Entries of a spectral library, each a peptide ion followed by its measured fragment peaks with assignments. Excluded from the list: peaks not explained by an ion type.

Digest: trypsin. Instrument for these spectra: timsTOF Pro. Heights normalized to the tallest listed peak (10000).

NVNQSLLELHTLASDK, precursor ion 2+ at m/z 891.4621
312.13	1689 <NQS-H2O internal>
330.14	1748 <NQS internal>
423.23	1748 <HTLA internal>
456.22	2965 <b4>
498.75	2396 <y9-NH3(2+)>
533.28	3495 <y5>
543.24	6012 <b5>
634.33	7859 <y6>
638.32	5225 <b6-H2O>
753.39	1826 <y7-H2O>
771.39	10000 <y7>
776.42	2023 <y14-NH3(2+)>
784.90	5695 <y14(2+)>
834.44	8270 <y15(2+)>
882.46	6286 <parent-H2O(2+)>
1011.53	2769 <b9>
1013.53	2180 <y9>
1126.58	3691 <y10>
1148.58	1689 <b10>
1433.76	3871 <b13>
Est. probability: 99%

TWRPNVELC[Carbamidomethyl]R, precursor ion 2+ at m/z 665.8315
260.14	1773 <a2>
274.12	293 <LC[Carbamidomethyl] internal>
288.13	1125 <b2>
311.17	359 <PNV internal>
318.12	1131 <y2-NH3>
416.24	854 <a3>
427.20	1040 <b3-NH3>
431.20	1369 <y3-NH3>
440.21	559 <PNVE internal>
442.22	435 <b7(2+)>
444.23	4725 <b3>
448.23	2523 <y3>
498.76	297 <b8(2+)>
513.75	825 <y8-NH3(2+)>
514.25	1039 <y8-NH3(2+)+i>
522.27	1211 <y8(2+)>
560.24	307 <y4-NH3>
577.27	843 <y4>
615.31	882 <y9(2+)>
655.32	1249 <b5>
656.83	809 <parent-H2O(2+)>
657.32	3194 <parent-NH3(2+)>
676.33	638 <y5>
726.40	1010 <a6>
737.37	348 <b6-NH3>
754.39	1776 <b6>
773.35	555 <y6-NH3>
790.38	1157 <y6>
855.44	884 <a7>
866.40	316 <b7-NH3>
870.41	630 <y7-NH3>
883.43	4854 <b7>
887.43	10000 <y7>
968.52	401 <a8>
996.51	2308 <b8>
1026.50	2021 <y8-NH3>
1128.55	426 <a9>
1156.55	867 <b9>
Est. probability: 99%

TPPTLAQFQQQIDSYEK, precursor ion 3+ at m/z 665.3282
257.12	1224 <QQ internal>
268.17	1183 <a3>
439.22	1552 <y3>
480.28	1683 <PPTLA internal>
492.28	1398 <b5-H2O>
510.29	2520 <b5>
526.24	5693 <y4>
560.76	1725 <y9-H2O(2+)>
561.26	3623 <y9-NH3(2+)>
581.32	5039 <b6>
608.33	1500 <PPTLAQ internal>
641.28	10000 <y5>
709.38	8877 <b7>
734.33	1214 <y12-NH3(2+)>
754.35	9702 <y6>
856.46	1755 <b8>
882.41	9917 <y7>
984.50	2520 <b9>
993.45	2439 <y8-NH3>
1010.47	6528 <y8>
1112.57	1398 <b10>
1138.51	1765 <y9>
1285.60	1285 <y10>
Est. probability: 99%